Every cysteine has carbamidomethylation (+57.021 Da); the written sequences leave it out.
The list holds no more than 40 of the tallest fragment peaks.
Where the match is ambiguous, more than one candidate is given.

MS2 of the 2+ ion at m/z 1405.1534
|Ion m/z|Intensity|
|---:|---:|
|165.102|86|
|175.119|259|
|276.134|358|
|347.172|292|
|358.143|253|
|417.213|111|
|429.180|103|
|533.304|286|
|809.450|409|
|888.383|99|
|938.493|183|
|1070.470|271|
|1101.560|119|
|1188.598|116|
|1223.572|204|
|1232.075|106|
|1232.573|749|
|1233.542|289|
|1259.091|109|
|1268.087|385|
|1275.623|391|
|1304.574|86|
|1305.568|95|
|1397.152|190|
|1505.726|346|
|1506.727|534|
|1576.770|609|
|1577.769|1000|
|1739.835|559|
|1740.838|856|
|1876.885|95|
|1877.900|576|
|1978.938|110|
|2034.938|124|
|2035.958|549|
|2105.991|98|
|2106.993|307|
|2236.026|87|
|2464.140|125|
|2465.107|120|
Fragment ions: 175.119: y1 +R, 533.304: y5, 809.450: y7 +YL, 938.493: y8 +E, 1101.560: y9 +Y, 1188.598: y10 +S, 1275.623: y11 +S, 1505.726: y13 +VM, 1576.770: y14 +A, 1739.835: y15 +Y, 1876.885: y16 +H, 2034.938: y18 +GT, 2105.991: y19 +A, 1232.075: y22++ +PME, 276.134: b2 +FQ, 347.172: b3 +A, 1070.470: b10, 1233.542: b11 +Y, 1304.574: b12 +A, 2465.107: b22, 1223.572: y22-NH3++, 1259.091: y23-NH3++, 358.143: int. PME, 429.180: int. APME, 1305.568: b12 iso1, 1506.727: y13 iso1, 1577.769: y14 iso1, 1740.838: y15 iso1
Likeliest peptide: FQAPMEAGTHYAVMSSYEYLSTGLR [99%]
Calculated monoisotopic mass: 2808.2887 Da; Error: +1.2 ppm; Intensity explained: 71%; Cleavages seen: 16 of 24; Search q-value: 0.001; Protein match: Ribulose bisphosphate carboxylase/oxygenase activase, chloroplastic (KK1_045173, A0A151QUI2); Protein's organism: Cajanus cajan; Precursor neutral mass: 2808.292 Da; Residues the ladder does not order: F1-Q2, P4-E6, G8-T9, V13-M14, Y19-L20, S21-T22, G23-L24

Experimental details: Sampled organism(s): Cajanus cajan. Leaf proteomes of pod borer susceptible Cajanus cajan and resistant wild relative Cajanus platycarpus are compared after Helicoverpa armigera herbivory. The design likely includes control and herbivore-fed leaves at time points such as 96 h. Recorded for this sample: material: leaf. The proteins were cleaved with trypsin. Acquired on Q Exactive HF.